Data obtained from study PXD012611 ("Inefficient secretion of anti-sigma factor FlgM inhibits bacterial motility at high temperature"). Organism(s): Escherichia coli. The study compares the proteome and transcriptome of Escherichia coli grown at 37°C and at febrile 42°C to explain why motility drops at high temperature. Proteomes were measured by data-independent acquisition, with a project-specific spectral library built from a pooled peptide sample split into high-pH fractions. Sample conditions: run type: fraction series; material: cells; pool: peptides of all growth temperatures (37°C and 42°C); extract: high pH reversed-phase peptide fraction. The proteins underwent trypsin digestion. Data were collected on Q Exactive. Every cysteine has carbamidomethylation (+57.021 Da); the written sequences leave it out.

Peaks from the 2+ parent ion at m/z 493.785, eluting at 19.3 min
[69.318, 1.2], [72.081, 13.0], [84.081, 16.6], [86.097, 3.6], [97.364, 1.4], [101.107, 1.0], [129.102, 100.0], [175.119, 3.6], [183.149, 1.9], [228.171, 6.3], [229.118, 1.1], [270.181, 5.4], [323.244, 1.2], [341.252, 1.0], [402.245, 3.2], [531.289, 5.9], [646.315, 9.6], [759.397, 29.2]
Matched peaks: {"y1": 175.119, "y4": 402.245, "y5": 531.289, "y6": 646.315, "y7": 759.397, "b2": 228.171, "b3": 341.252, "b3-18": 323.244, "immonium V": 72.081, "immonium K-17": 84.081, "immonium L/I": 86.097, "immonium K": 101.107}
Peptide call: VKLDEAGVR 0.99
Molecular formula: C42H75N13O14
Calculated mass: 985.5556 Da
Backbone bonds with an ion: 5 of 8
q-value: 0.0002
Source protein: Succinate--CoA ligase [ADP-forming] subunit alpha (sucD, P0AGF1)
Protein positions: 110-118
Taxon: Escherichia coli
Neutral mass: 985.555 Da
Residues whose order the peaks leave open: V1-K2, A6-V8